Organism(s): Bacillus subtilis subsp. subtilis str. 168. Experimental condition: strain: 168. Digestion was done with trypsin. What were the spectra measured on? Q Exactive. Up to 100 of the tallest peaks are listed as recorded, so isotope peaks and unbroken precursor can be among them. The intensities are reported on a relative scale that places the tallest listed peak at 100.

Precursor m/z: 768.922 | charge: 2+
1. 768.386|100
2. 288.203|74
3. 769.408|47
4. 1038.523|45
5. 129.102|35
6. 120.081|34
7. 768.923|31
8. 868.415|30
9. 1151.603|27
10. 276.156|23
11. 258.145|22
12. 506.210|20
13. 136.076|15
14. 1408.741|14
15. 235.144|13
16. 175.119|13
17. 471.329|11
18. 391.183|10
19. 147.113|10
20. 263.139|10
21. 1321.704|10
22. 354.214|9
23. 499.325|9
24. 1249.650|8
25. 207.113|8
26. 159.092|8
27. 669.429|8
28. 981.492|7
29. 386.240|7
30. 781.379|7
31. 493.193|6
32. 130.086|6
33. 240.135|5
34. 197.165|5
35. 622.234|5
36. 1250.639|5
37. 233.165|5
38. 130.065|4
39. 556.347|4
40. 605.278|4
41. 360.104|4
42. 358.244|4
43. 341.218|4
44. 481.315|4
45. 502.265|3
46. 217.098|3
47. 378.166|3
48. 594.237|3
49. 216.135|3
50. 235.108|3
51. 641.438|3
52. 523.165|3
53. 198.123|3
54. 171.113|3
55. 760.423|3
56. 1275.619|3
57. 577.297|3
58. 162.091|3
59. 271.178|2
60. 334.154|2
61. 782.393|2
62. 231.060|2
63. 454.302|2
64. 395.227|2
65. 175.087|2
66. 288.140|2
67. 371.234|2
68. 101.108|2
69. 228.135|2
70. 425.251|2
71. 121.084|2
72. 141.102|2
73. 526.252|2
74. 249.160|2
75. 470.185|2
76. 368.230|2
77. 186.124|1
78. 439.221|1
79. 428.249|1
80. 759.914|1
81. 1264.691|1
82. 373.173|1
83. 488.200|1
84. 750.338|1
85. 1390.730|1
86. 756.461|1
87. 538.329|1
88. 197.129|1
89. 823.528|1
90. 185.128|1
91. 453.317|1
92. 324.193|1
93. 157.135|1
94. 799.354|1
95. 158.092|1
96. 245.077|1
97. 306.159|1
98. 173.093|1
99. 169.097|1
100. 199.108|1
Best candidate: KSGLLGISGFSSDLR (prob. 99%)
Modified residues: none
Explained intensity: 50%
Cleavages seen: 11 of 14
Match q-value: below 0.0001
Labelled peaks: 101.108 a1, 120.081 imm F, 121.084 imm F isotope, 158.092 y1-NH3, 171.113 int. GL, 175.119 y1, 198.123 b2-H2O, 199.108 b2-NH3, 207.113 int. FS-CO, 216.135 b2, 217.098 int. FS-H2O, 235.108 int. FS, 240.135 int. SGL-H2O, 258.145 int. SGL, 271.178 y2-NH3, 288.203 y2, 341.218 int. GLLG, 358.244 a4, 368.230 b4-H2O, 386.240 b4, 471.329 a5, 481.315 b5-H2O, 499.325 b5, 538.329 b6-H2O, 556.347 b6, 577.297 y5, 641.438 a7, 669.429 b7, 756.461 b8, 759.914 precursor-H2O^2, 768.923 precursor^2, 781.379 y7, 868.415 y8, 981.492 y9, 1038.523 y10, 1151.603 y11, 1249.650 b13, 1264.691 y12, 1321.704 y13, 1390.730 y14-H2O, 1408.741 y14